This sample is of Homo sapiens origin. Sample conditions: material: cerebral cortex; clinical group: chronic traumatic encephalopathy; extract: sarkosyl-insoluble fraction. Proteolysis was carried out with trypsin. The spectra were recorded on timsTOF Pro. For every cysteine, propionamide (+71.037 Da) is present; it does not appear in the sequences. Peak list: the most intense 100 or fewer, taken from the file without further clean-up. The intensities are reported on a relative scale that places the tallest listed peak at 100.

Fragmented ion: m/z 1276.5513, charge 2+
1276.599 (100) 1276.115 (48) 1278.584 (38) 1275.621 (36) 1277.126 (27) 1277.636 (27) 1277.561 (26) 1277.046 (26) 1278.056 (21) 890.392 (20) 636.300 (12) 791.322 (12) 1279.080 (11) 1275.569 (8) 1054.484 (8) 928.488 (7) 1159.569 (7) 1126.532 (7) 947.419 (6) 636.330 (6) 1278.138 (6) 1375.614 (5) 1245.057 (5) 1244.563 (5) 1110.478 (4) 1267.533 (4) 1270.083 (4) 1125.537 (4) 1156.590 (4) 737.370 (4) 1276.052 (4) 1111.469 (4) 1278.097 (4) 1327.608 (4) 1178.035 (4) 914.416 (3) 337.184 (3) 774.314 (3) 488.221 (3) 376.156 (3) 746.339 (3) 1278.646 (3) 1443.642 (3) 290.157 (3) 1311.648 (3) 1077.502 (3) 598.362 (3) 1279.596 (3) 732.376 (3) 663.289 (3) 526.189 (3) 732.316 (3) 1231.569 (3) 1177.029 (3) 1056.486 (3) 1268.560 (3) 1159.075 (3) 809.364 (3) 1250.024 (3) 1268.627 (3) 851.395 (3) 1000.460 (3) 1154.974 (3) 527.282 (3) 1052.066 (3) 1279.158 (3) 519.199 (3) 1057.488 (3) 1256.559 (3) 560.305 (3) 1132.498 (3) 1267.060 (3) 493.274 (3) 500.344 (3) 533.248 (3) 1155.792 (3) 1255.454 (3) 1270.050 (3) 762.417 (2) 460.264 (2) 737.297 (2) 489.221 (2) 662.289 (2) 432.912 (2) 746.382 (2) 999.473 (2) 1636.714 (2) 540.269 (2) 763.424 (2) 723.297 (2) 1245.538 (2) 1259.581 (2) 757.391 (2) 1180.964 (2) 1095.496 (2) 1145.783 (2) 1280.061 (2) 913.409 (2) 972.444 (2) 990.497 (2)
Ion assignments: [(636.30, "y5+"), (1054.48, "y9+"), (1125.54, "y10+"), (1256.56, "y11+"), (1327.61, "y12+"), (488.22, "b4+"), (662.29, "b6+"), (791.32, "b7+"), (890.39, "b8+"), (947.42, "b9+"), (1110.48, "b10+"), (1267.53, "parent-H2O++"), (376.16, "int(M[+15.9949]VE)")]
Proposed peptide: [+27.9949]-IMQSSSEVGYDAMAGDFVNM[+15.9949]VEK 90%
Molecular formula: C107H166N26O40S3
Calculated mass: 2551.0917 Da
Mass error: -1.4 ppm
Matched intensity: 13%
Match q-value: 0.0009
Protein: 60 kDa heat shock protein, mitochondrial (HSPD1, P10809)
Location: 494-516
Organism: Homo sapiens
Residues the ladder does not order: I1-S4, G15-V18, N19-K23